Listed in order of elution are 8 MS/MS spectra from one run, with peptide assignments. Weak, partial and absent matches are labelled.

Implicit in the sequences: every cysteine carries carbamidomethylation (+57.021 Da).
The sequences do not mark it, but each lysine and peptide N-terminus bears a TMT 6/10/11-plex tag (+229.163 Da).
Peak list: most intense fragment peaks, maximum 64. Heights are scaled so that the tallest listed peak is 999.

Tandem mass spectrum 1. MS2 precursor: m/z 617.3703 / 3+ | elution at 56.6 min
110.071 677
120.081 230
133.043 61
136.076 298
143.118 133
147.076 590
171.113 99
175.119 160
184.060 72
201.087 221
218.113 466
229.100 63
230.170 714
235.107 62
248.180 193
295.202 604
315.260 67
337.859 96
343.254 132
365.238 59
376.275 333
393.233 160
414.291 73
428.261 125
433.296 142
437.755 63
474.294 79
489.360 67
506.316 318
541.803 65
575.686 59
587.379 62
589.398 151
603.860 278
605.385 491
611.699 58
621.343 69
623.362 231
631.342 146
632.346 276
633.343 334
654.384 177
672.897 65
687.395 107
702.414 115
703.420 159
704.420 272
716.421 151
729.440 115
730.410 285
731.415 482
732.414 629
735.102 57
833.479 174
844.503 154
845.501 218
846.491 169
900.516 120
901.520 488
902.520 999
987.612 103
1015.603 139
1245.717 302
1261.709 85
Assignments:
ion	m/z
y1 +R	175.119
y3 +GK	589.398
y3^2	295.202
y4 +D	704.420
y9	1245.717
y9^2	623.362
y10^2 +V	672.897
y11^2 +I	729.440
b1 +Y	393.233
b2 +I	506.316
b3 +V	605.385
b5 +PM	833.479
b9	1261.709
y4-17	687.395
b3-18	587.379
a1	365.238
precursor-17^3	611.699
Y immonium	136.076
cleaved tag	230.170
Peptide call: YIVPMITVDGKR
Conf.: very high
From protein: Aldo-keto reductase family 1 member A1 (Akr1a1, Q9JII6); Location: 298-309; Species: Mus musculus

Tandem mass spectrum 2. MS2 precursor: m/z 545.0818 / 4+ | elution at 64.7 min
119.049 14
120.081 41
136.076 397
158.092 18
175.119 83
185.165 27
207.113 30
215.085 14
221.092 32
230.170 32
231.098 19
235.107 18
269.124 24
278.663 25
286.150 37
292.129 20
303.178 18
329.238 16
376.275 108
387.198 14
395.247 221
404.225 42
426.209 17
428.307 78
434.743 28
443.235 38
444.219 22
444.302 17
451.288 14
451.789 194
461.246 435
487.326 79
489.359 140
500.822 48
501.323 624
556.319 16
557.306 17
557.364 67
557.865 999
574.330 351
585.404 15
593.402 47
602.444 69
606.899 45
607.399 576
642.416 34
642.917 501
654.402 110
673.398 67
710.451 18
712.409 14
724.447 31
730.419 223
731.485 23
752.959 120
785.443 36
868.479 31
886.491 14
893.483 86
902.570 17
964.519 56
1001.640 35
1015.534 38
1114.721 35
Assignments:
ion	m/z
y1 +R	175.119
y2 +Q	303.178
y3 +T	404.225
y4 +G	461.246
y5 +L	574.330
y6 +V	673.398
y7 +G	730.419
y8 +Y	893.483
y9 +A	964.519
b3^2 +SKD	395.247
b4 +I	902.570
b4^2	451.789
b5 +V	1001.640
b5^2	501.323
b6 +L	1114.721
b6^2	557.865
b7^2 +V	607.399
b8^2 +A	642.917
b9^2 +Y	724.447
b10^2 +G	752.959
y1-17	158.092
y2-17	286.150
y3-17	387.198
y4-18	443.235
y4-17	444.219
y5-18	556.319
y5-17	557.306
y5-18^2	278.663
y7-18	712.409
internal AY-28	207.113
internal YG	221.092
internal AY	235.107
internal AYG	292.129
Y immonium	136.076
cleaved tag	230.170
Peptide call: SKDIVLVAYGVLGTQR
Conf.: very high
From protein: Aldo-keto reductase family 1 member C21 (Akr1c21, Q91WR5); Location: 208-223; Species: Mus musculus

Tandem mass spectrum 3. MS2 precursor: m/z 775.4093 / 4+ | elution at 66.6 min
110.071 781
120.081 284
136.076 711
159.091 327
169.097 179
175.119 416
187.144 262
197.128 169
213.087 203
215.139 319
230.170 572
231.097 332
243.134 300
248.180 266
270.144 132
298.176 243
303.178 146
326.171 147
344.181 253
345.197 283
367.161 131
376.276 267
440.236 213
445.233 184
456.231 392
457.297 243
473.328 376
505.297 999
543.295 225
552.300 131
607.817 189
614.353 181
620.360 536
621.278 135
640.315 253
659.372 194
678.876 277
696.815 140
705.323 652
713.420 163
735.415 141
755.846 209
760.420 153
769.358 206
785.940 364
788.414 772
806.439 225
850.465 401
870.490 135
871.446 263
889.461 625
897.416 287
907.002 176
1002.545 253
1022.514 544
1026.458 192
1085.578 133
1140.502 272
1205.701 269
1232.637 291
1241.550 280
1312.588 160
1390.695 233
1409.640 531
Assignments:
ion	m/z
y1 +R	175.119
y4 +GSH	456.231
y9^2	614.353
y10^2 +E	678.876
y11^2 +I	735.415
y12^2 +T	785.940
y13^2 +E	850.465
y14^2 +L	907.002
b2 +NI	457.297
b3 +Y	620.360
b4 +W	806.439
b6 +TD	1022.514
internal TLE-18	326.171
internal TLE	344.181
H immonium	110.071
Y immonium	136.076
W immonium	159.091
cleaved tag	230.170
Peptide call: NIYWTDYTLETIEVSKIDGSHR
Conf.: very high
From protein: Low-density lipoprotein receptor-related protein 2 (Lrp2, A2ARV4); Location: 1523-1544; Species: Mus musculus

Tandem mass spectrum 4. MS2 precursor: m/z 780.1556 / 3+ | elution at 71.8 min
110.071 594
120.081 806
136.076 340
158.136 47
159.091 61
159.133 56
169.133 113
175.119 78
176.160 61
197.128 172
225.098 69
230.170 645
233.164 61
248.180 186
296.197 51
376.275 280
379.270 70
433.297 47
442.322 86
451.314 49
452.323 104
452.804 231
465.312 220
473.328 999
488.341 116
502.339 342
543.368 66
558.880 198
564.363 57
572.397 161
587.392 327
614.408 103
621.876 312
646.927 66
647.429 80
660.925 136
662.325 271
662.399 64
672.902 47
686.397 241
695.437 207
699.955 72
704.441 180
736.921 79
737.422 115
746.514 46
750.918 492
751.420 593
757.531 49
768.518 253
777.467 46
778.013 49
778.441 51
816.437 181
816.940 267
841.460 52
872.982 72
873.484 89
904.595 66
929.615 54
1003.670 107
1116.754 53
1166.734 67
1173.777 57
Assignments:
ion	m/z
y1 +K	376.275
y2 +P	473.328
y3 +V	572.397
y5 +PV	768.518
b3 +KGI	757.531
b3^2	379.270
b4 +F	904.595
b4^2	452.804
b5 +V	1003.670
b5^2	502.339
b6 +I	1116.754
b6^2	558.880
b7 +G	1173.777
b7^2	587.392
b8^2 +F	660.925
b9^2 +S	704.441
b9-18^2	695.437
b10-17^2	777.467
internal PV-28	169.133
internal PV	197.128
internal PVV	296.197
F immonium	120.081
Y immonium	136.076
cleaved tag	230.170
Peptide call: KGIFVIGFSYPVVPK
Conf.: very high
From protein: 2-amino-3-ketobutyrate coenzyme A ligase, mitochondrial (Gcat, O88986); Location: 366-380; Species: Mus musculus

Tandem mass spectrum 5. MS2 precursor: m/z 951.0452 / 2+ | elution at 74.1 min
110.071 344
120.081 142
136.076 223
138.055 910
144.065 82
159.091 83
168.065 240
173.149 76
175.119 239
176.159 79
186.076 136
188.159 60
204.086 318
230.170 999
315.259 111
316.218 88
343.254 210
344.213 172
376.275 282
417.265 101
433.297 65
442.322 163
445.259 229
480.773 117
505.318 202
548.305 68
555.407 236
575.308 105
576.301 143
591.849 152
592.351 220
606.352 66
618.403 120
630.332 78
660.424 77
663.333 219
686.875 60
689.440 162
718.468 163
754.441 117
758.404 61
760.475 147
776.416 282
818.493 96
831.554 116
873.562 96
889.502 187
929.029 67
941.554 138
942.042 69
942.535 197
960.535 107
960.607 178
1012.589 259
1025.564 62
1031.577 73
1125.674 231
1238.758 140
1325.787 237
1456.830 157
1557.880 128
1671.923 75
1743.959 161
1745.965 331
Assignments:
ion	m/z
y1 +R	175.119
y9	941.554
y10 +A	1012.589
y11 +L	1125.674
y12 +L	1238.758
y13 +S	1325.787
y14 +M	1456.830
y15 +T	1557.880
b1 +N	344.213
b2 +T	445.259
b3 +M	576.301
b4 +S	663.333
b5 +L	776.416
b6 +L	889.502
b7 +A	960.535
b8 +A	1031.577
b5-18	758.404
a1	316.218
a2	417.265
a3	548.305
precursor-18^2	942.042
precursor-17^2	942.535
cleaved tag	230.170
Peptide call: NTMSLLAANNLLAGLR
Conf.: very high
From protein: Glyoxylate reductase/hydroxypyruvate reductase (Grhpr, Q91Z53); Location: 303-318; Species: Mus musculus

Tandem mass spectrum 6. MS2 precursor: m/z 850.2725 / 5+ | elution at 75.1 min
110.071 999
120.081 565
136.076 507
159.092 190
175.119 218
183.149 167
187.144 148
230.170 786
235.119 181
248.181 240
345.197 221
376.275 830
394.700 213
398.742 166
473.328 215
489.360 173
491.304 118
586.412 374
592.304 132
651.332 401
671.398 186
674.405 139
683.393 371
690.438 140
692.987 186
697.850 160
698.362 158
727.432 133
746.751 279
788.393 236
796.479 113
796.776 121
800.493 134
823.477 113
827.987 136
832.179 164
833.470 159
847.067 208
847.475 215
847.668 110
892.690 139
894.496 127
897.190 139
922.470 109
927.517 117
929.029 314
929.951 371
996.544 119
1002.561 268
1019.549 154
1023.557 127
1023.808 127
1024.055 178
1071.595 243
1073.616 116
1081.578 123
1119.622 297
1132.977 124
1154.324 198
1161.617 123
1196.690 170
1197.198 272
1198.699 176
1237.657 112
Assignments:
ion	m/z
y1 +K	376.275
y2 +D	491.304
y3 +C	651.332
y4 +H	788.393
y4^2	394.700
b8^2	674.405
H immonium	110.071
F immonium	120.081
cleaved tag	230.170
Peptide call: KVITAFNDGLNHLDSLKGTFASLSELHCDK
Conf.: low

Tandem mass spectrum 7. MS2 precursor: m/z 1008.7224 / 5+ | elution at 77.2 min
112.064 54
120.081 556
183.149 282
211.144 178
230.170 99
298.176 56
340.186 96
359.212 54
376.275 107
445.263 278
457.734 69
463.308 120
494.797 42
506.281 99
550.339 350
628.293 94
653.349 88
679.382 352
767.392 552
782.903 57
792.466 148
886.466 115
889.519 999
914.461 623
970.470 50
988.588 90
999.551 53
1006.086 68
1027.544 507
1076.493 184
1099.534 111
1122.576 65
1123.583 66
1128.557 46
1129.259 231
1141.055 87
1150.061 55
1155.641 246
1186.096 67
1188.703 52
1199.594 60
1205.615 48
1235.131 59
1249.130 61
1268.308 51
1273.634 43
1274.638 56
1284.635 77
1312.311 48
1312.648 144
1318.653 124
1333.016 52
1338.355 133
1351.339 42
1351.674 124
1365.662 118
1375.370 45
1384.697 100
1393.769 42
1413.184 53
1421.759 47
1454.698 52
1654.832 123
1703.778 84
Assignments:
ion	m/z
y1 +K	376.275
y2 +S	463.308
y3 +S	550.339
y4 +E	679.382
y5 +L	792.466
y6 +P	889.519
y6^2	445.263
y7 +V	988.588
y7^2	494.797
y9 +TV	1188.703
y16^2	1006.086
y19^2 +PSD	1155.641
y28^3	1129.259
y32^3	1268.308
y34^3 +PL	1338.355
b1 +E	359.212
b2 +F	506.281
b3 +F	653.349
b4 +N	767.392
b5 +F	914.461
b6 +L	1027.544
b12	1654.832
b21^2	1365.662
b31^3	1284.635
b33^3 +TV	1351.339
a5	886.466
a6	999.551
internal LP-28	183.149
internal LP	211.144
internal PLS	298.176
internal PEL	340.186
internal PLSSQD	628.293
F immonium	120.081
cleaved tag	230.170
b33^3 13C	1351.674
Peptide call: EFFNFLPLSSQDPAPIRECHDPSDRLVPELDTVVPLESSK
Conf.: high
From protein: Propionyl-CoA carboxylase beta chain, mitochondrial (Pccb, Q99MN9); Location: 275-314; Species: Mus musculus

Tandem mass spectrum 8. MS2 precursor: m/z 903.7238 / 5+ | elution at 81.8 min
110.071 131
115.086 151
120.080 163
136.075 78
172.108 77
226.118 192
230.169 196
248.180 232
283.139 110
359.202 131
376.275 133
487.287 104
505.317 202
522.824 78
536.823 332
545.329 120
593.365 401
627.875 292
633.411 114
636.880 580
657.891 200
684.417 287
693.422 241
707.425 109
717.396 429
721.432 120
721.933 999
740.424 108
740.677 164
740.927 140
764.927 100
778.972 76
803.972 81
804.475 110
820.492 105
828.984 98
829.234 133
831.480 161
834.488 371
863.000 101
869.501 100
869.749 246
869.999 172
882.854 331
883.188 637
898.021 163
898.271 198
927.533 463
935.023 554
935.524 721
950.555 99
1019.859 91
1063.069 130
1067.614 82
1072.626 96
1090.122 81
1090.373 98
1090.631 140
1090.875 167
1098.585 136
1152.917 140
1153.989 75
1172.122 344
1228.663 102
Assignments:
ion	m/z
y1 +K	376.275
y2 +E	505.317
y4 +PD	717.396
y4^2	359.202
y6 +PL	927.533
y21^3	882.854
b15^2	935.023
F immonium	120.080
Y immonium	136.075
cleaved tag	230.169
y21^3 13C	883.188
b15^2 13C	935.524
Peptide call: NVFIIGATNRPDIIDPAILRPGRLDQLIYIPLPDEK
Conf.: low

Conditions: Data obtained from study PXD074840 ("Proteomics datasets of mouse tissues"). The sample under study is from Mus musculus. Tissue-resolved proteome and N-glycoproteome atlas of adult male and female C57BL/6N mice across many tissues. Each tissue was analysed as a TMT 11-plex set of five males and five females plus a pooled reference. Cleaved with trypsin. Fragmentation was carried out by HCD, with Orbitrap Exploris 240 as the instrument.